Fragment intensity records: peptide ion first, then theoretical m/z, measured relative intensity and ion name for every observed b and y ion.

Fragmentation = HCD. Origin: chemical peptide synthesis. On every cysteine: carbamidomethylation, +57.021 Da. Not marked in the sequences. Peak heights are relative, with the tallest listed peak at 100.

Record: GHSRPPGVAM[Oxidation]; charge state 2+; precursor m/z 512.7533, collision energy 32
```
[166.053,100] <y1>
[195.088,74] <b2>
[237.090,50] <y2>
[282.120,8] <b3>
[345.178,10] <b7²⁺>
[394.712,29] <b8²⁺>
[430.230,24] <b9²⁺>
[438.221,31] <b4>
[484.243,8] <y9²⁺>
[490.233,5] <y5>
[587.286,20] <y6>
[689.348,22] <b7>
[743.387,13] <y7>
[788.416,60] <b8>
[830.419,61] <y8>
[859.453,43] <b9>
```

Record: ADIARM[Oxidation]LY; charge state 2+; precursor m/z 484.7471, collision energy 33
```
[182.081,57] <y1>
[187.071,35] <b2>
[264.150,3] <b5²⁺>
[295.165,5] <y2>
[300.155,12] <b3>
[337.668,7] <b6²⁺>
[391.715,6] <y6²⁺>
[442.201,2] <y3>
[527.294,19] <b5>
[598.302,26] <y4>
[669.339,100] <y5>
[674.329,41] <b6>
[782.423,44] <y6>
[787.413,23] <b7>
[897.450,20] <y7>
```

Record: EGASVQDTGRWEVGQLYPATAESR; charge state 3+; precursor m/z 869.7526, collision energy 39
```
[175.119,21] <y1>
[187.071,18] <b2>
[258.108,8] <b3>
[262.151,39] <y2>
[345.140,7] <b4>
[366.188,5] <y7²⁺>
[391.194,4] <y3>
[444.209,1] <b5>
[462.231,8] <y4>
[563.278,17] <y5>
[572.267,1] <b6>
[634.315,19] <y6>
[731.368,100] <y7>
[894.432,31] <y8>
[910.458,2] <y16²⁺>
[938.945,2] <b17²⁺>
[960.982,8] <y17²⁺>
[1001.465,7] <b10>
[1007.516,12] <y9>
[1018.495,5] <y18²⁺>
[1073.514,2] <b20²⁺>
[1082.525,4] <y19²⁺>
[1132.059,2] <y20²⁺>
[1135.574,2] <y10>
[1175.575,4] <y21²⁺>
[1187.544,3] <b11>
[1192.596,12] <y11>
[1291.664,6] <y12>
[1316.587,6] <b12>
[1415.655,2] <b13>
[1420.707,2] <y13>
[1472.676,4] <b14>
[1600.735,1] <b15>
[1606.786,1] <y14>
```

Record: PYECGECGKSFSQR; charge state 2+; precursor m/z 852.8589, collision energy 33
```
[175.119,36] <y1>
[261.123,78] <b2>
[303.178,8] <y2>
[390.166,58] <b3>
[390.210,14] <y3>
[537.278,25] <y4>
[550.197,22] <b4>
[578.264,11] <y10²⁺>
[624.310,69] <y5>
[658.280,44] <y11²⁺>
[722.801,72] <y12²⁺>
[736.261,14] <b6>
[752.405,19] <y6>
[804.333,64] <y13²⁺>
[809.426,67] <y7>
[969.457,83] <y8>
[1081.408,11] <b9>
[1098.500,19] <y9>
[1155.521,72] <y10>
[1315.552,100] <y11>
[1444.594,72] <y12>
[1607.658,14] <y13>
```

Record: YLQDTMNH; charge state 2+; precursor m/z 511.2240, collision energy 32
```
[156.077,95] <y1>
[251.608,8] <y4²⁺>
[270.120,97] <y2>
[277.155,49] <b2>
[309.121,3] <y5²⁺>
[373.150,8] <y6²⁺>
[401.160,37] <y3>
[405.213,5] <b3>
[429.692,8] <y7²⁺>
[502.208,59] <y4>
[617.235,100] <y5>
[745.293,88] <y6>
[858.377,49] <y7>
```

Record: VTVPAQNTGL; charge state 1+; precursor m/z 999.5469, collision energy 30
```
[201.123,3] <b2>
[290.171,2] <y3>
[397.245,1] <b4>
[404.214,3] <y4>
[532.273,10] <y5>
[596.340,3] <b6>
[603.310,2] <y6>
[700.362,100] <y7>
[710.383,2] <b7>
[799.431,11] <y8>
[811.431,2] <b8>
```

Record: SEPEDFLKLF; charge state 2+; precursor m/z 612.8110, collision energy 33
```
[166.086,18] <y1>
[217.082,27] <b2>
[279.170,21] <y2>
[407.265,20] <y3>
[504.774,100] <y8²⁺>
[520.349,7] <y4>
[667.418,5] <y5>
[705.273,1] <b6>
[782.445,17] <y6>
[818.357,1] <b7>
[911.487,12] <y7>
[1008.540,19] <y8>
[1059.536,2] <b9>
```